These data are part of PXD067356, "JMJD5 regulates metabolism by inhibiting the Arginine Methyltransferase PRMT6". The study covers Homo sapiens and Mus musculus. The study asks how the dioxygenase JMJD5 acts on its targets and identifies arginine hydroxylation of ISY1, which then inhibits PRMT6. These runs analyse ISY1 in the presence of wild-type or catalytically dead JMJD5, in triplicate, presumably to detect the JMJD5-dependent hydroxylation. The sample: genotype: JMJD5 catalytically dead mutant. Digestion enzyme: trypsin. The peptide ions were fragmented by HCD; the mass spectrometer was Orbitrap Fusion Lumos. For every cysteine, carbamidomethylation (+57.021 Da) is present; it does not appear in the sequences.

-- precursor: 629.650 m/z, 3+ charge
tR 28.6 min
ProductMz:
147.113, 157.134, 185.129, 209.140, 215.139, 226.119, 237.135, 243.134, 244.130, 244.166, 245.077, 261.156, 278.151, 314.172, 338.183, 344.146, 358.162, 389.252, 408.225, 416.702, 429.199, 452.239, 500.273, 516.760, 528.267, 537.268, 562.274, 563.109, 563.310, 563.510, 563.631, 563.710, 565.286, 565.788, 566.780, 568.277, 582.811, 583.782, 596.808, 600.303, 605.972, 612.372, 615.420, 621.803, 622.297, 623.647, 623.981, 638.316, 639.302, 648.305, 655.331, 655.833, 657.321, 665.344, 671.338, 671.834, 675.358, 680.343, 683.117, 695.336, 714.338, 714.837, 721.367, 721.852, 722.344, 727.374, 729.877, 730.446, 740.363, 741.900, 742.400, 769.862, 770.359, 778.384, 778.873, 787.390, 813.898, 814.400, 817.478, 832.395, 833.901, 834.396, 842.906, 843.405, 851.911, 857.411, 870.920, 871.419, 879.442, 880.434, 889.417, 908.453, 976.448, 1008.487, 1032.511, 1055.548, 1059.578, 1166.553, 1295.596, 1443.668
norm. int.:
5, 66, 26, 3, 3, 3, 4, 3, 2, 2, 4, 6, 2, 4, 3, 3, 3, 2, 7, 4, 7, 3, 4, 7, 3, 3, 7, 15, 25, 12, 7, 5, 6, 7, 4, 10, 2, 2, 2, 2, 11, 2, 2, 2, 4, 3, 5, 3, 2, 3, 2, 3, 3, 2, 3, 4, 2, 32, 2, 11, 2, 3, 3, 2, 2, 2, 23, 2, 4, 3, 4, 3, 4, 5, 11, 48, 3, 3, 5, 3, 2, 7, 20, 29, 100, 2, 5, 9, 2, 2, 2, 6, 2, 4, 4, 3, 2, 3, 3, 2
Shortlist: {"ALEDVVQRSGHGTEFNK": "99%"}
PTMs: none | Calculated monoisotopic mass: 1885.9282 Da | Share of listed intensity explained: 72% | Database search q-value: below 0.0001 | Protein: Zinc finger protein 638 (ZNF638, Q14966) | Residues: 577-593 | Species: Homo sapiens | Residues the ladder does not order: V6-Q7
Annotated peaks:
851.911,y15²⁺
157.134,a2
787.390,y14²⁺
680.343,y12²⁺
843.405,y15-NH3²⁺
185.129,b2
729.877,y13²⁺
842.906,y15-H2O²⁺
605.972,y16³⁺
695.336,y6
778.873,y14-NH3²⁺
568.277,y15³⁺
871.419,b16²⁺ iso1
429.199,b4
408.225,y3
908.453,y16²⁺
261.156,y2
623.981,parent-NH3³⁺
147.113,y1
870.920,b16²⁺
778.384,y14-H2O²⁺
740.363,b14²⁺
622.297,y11-NH3²⁺
566.780,y10²⁺
314.172,b3
671.834,y12-NH3²⁺
500.273,a5
245.077,int. ED
416.702,y7²⁺
1055.548,b10
623.647,parent-H2O³⁺
358.162,int. LED
721.367,y13-NH3²⁺
528.267,b5
215.139,int. LE-CO
814.400,b15²⁺ iso1
832.395,y7
344.146,int. EDV
243.134,int. LE
813.898,b15²⁺
537.268,y4
638.316,y5
671.338,y12-H2O²⁺
976.448,y9
596.808,b11²⁺
889.417,y8
621.803,y11-H2O²⁺
244.130,y2-NH3
Another precursor seems to contribute: HVLTSHIDEPPTQNQSDLLNKK/4 at m/z 629.33, with b2 237.135, y3 389.252, y5 615.420, b6 675.358, y6 730.446, y7 817.478, b9 1032.511, y9 1059.578